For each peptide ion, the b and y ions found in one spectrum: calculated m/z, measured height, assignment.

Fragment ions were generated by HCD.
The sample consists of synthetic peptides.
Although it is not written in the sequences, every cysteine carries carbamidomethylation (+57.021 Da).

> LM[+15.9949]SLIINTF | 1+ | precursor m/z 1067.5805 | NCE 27
(261.127,22%) (b2)
(267.134,3%) (y2)
(348.159,34%) (b3)
(381.177,6%) (y3)
(461.243,100%) (b4)
(494.261,6%) (y4)
(574.327,92%) (b5)
(607.345,7%) (y5)
(687.411,28%) (b6)
(720.429,4%) (y6)
(801.454,11%) (b7)
(807.461,2%) (y7)
(902.502,11%) (b8)

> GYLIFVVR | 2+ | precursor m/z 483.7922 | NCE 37
(175.119,34%) (y1)
(221.092,49%) (b2)
(274.187,8%) (y2)
(334.176,15%) (b3)
(373.256,16%) (y3)
(520.324,100%) (y4)
(633.408,73%) (y5)
(746.492,38%) (y6)

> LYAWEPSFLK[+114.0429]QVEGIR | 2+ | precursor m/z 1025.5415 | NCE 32
(175.119,4%) (y1)
(277.155,17%) (b2)
(345.224,9%) (y3)
(348.192,18%) (b3)
(474.267,6%) (y4)
(534.271,3%) (b4)
(573.336,3%) (y5)
(663.314,7%) (b5)
(694.388,24%) (y11++)
(701.394,11%) (y6)
(887.468,3%) (y14++)
(943.532,9%) (y7)
(1056.616,9%) (y8)
(1203.684,6%) (y9)
(1290.716,6%) (y10)
(1387.769,100%) (y11)
(1516.812,18%) (y12)
(1702.891,3%) (y13)

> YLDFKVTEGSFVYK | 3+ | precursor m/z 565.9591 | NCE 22
(277.155,17%) (b2)
(392.182,2%) (b3)
(498.755,1%) (b8++)
(579.314,3%) (y10++)
(652.848,11%) (y11++)
(700.366,5%) (y6)
(710.361,100%) (y12++)
(766.903,23%) (y13++)
(829.409,3%) (y7)
(930.457,4%) (y8)
(1029.525,3%) (y9)

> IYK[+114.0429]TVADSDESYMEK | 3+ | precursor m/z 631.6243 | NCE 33
(147.113,77%) (y1)
(276.155,50%) (y2)
(277.155,34%) (b2)
(407.196,73%) (y3)
(519.293,38%) (b3)
(570.259,55%) (y4)
(620.340,17%) (b4)
(657.291,100%) (y5)
(719.409,22%) (b5)
(786.334,84%) (y6)
(890.391,17%) (y14++)
(901.361,83%) (y7)
(988.393,72%) (y8)
(1103.420,83%) (y9)
(1174.457,60%) (y10)
(1273.525,17%) (y11)
(1374.573,25%) (y12)

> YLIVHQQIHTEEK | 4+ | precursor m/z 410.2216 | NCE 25
(147.113,6%) (y1)
(276.155,10%) (y2)
(277.155,13%) (b2)
(322.156,4%) (y5++)
(378.698,1%) (y6++)
(383.860,41%) (y9+++)
(405.198,4%) (y3)
(416.883,36%) (y10+++)
(454.577,100%) (y11+++)
(454.910,54%) (b11+++)
(492.272,86%) (y12+++)
(506.246,12%) (y4)
(506.757,8%) (y8++)
(575.286,79%) (y9++)
(624.820,53%) (y10++)
(643.305,8%) (y5)
(681.362,12%) (y11++)
(681.862,4%) (b11++)
(756.389,3%) (y6)
(884.447,4%) (y7)
(1012.506,7%) (y8)

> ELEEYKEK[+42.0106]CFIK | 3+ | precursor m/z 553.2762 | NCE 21
(147.113,5%) (y1)
(243.134,5%) (b2)
(260.197,2%) (y2)
(369.204,2%) (y5++)
(407.265,2%) (y3)
(433.726,4%) (y6++)
(497.773,45%) (y7++)
(567.296,7%) (y4)
(579.305,100%) (y8++)
(643.826,88%) (y9++)
(708.347,93%) (y10++)
(737.401,4%) (y5)
(764.889,3%) (y11++)
(866.444,3%) (y6)

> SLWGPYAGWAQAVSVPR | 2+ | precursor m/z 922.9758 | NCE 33
(175.119,7%) (y1)
(201.123,7%) (b2)
(272.172,48%) (y2)
(371.240,9%) (y3)
(387.203,4%) (b3)
(444.224,18%) (b4)
(458.272,33%) (y4)
(557.341,14%) (y5)
(628.378,18%) (y6)
(701.367,14%) (y13++)
(704.340,2%) (b6)
(729.878,3%) (y14++)
(756.436,27%) (y7)
(775.377,5%) (b7)
(822.918,2%) (y15++)
(827.473,52%) (y8)
(1013.553,26%) (y9)
(1018.478,2%) (b9)
(1070.574,100%) (y10)
(1141.611,46%) (y11)
(1304.675,11%) (y12)
(1401.727,28%) (y13)
(1458.749,29%) (y14)

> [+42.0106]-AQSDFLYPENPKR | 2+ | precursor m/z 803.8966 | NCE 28
(175.119,6%) (y1)
(242.114,28%) (b2)
(329.146,6%) (b3)
(370.706,3%) (y6++)
(400.267,10%) (y3)
(444.173,43%) (b4)
(452.238,4%) (y7++)
(514.310,9%) (y4)
(582.314,7%) (y9++)
(591.241,49%) (b5)
(639.828,2%) (y10++)
(643.352,3%) (y5)
(683.344,4%) (y11++)
(704.325,17%) (b6)
(740.405,100%) (y6)
(747.373,3%) (y12++)
(867.388,2%) (b7)
(903.468,56%) (y7)
(1016.552,23%) (y8)
(1163.621,14%) (y9)
(1278.648,8%) (y10)
(1365.680,9%) (y11)

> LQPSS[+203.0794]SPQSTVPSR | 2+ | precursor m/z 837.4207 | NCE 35
(242.150,41%) (b2)
(359.204,42%) (y3)
(436.235,7%) (y8++)
(646.352,5%) (y6)
(871.463,49%) (y8)
(958.495,6%) (y9)
(1248.607,6%) (y10)
(1432.691,100%) (y12)

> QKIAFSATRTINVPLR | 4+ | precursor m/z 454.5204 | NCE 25
(175.119,5%) (y1)
(193.132,20%) (y3++)
(242.666,2%) (y4++)
(288.203,6%) (y2)
(294.679,5%) (b5++)
(338.195,2%) (b6++)
(368.877,1%) (b10+++)
(370.245,2%) (b3)
(373.713,2%) (b7++)
(385.256,100%) (y3)
(409.910,2%) (y11+++)
(441.282,3%) (b4)
(444.586,11%) (b12+++)
(458.933,2%) (y12+++)
(484.324,5%) (y4)
(484.804,3%) (y8++)
(535.327,29%) (y9++)
(552.812,4%) (b10++)
(563.005,3%) (y15+++)
(570.846,38%) (y10++)
(588.350,3%) (b5)
(598.367,5%) (y5)
(609.354,8%) (b11++)
(614.362,54%) (y11++)
(666.375,37%) (b12++)
(687.896,6%) (y12++)
(715.909,3%) (b13++)
(723.415,3%) (y13++)
(779.957,2%) (y14++)